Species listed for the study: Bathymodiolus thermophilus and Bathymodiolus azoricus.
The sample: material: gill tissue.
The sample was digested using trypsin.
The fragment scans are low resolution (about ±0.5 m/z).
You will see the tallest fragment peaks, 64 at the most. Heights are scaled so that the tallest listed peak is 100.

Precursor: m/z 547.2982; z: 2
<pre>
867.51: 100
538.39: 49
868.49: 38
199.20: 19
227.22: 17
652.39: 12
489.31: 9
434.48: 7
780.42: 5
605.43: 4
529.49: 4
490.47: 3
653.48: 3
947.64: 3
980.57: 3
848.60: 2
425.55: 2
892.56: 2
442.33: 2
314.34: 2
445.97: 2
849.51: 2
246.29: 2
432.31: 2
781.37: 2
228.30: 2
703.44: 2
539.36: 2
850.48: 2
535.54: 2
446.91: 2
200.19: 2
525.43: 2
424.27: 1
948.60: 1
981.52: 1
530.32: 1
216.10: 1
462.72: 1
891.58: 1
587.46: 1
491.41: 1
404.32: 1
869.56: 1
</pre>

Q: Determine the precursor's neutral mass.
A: Applying (m/z − 1.00728) × 2 yields 1092.582 Da.

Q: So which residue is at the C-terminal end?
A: It is lysine (K).

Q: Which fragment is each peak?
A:
199.20 a(2)
227.22 b(2)
246.29 y(2)
314.34 b(3)
432.31 y(4)
434.48 y(8)^2
442.33 b(4)
489.31 y(5)
490.47 y(5) 13C
538.39 parent-18^2
605.43 b(5)
652.39 y(6)
653.48 y(6) 13C
780.42 y(7)
781.37 y(7) 13C
848.60 b(8)
867.51 y(8)
868.49 y(8) 13C
947.64 b(9)
948.60 b(9) 13C
980.57 y(9)
981.52 y(9) 13C

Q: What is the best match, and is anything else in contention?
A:
1. IISQYGGEVK	secure, 99%

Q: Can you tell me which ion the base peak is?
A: m/z 867.51 is labelled y(8), which refers to the last 8 residues (SQYGGEVK), charge 1+.

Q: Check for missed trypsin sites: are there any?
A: Zero missed sites.